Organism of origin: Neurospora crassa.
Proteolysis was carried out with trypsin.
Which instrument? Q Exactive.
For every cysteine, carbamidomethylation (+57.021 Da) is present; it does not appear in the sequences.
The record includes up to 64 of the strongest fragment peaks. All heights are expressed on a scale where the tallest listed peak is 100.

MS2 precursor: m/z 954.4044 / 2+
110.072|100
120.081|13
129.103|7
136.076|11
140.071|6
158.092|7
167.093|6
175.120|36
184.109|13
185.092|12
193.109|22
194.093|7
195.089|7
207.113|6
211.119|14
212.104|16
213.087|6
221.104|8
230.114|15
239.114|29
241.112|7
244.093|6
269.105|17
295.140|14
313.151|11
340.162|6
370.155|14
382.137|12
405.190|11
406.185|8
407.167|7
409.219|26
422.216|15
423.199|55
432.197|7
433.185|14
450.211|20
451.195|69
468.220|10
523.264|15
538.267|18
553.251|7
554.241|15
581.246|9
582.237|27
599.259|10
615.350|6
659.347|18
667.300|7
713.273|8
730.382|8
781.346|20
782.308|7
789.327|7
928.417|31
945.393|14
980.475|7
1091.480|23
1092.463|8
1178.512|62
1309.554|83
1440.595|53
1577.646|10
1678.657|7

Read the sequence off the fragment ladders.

With a charge of 2+, the precursor at m/z 954.4044 amounts to 1906.794 Da as a neutral molecule.

Stepping through the y ions from the C-terminus, beginning from water plus a proton (19.018):
y1 175.120: +156.102 = R
y3 409.219: +234.099 = maybe A + Y, or F + S, or H + P; order not shown
y4 538.267: +129.048 = E
y5 667.300: +129.033 = E
y6 781.346: +114.046 = N
y7 928.417: +147.071 = F
y8 1091.480: +163.063 = Y
y9 1178.512: +87.032 = S
y10 1309.554: +131.042 = M
y11 1440.595: +131.041 = M
y12 1577.646: +137.051 = H
From the last y ion to the whole peptide (MH+): 330.16 = an open gap

b ions: N-terminus first, starting mass one proton (1.007):
b2 230.114: +229.107 = maybe Q + T; order not shown
b4 468.220: +238.106 = maybe H + T; order not shown
b5 599.259: +131.039 = M

Between the cleavages of b 230.114 and y 1577.646, by the precursor mass: 101.05 = T

These steps get as far as <229.107>THMMSYFNEE<234.099>R, leaving the gaps open.

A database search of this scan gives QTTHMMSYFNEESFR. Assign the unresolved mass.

229.107 Da is QT, whose residues add up to 229.106.
234.099 Da is SF, whose residues add up to 234.100.
The peptide's calculated mass is 1906.798 Da.

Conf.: 99%
Matched peaks: 175.120 [y1], 409.219 [y3], 538.267 [y4], 667.300 [y5], 781.346 [y6], 928.417 [y7], 1091.480 [y8], 1178.512 [y9], 1309.554 [y10], 1440.595 [y11], 1577.646 [y12], 789.327 [y12^2], 230.114 [b2], 468.220 [b4], 599.259 [b5], 158.092 [y1-17], 212.104 [b2-18], 213.087 [b2-17], 313.151 [b3-18], 450.211 [b4-18], 451.195 [b4-17], 581.246 [b5-18], 582.237 [b5-17], 713.273 [b6-17], 945.393 [p-18^2], 211.119 [int TH-28], 221.104 [int TH-18], 239.114 [int TH], 241.112 [int HM-28], 244.093 [int NE], 269.105 [int HM], 340.162 [int TTH], 370.155 [int THM], 110.072 [imm(H)], 120.081 [imm(F)], 136.076 [imm(Y)]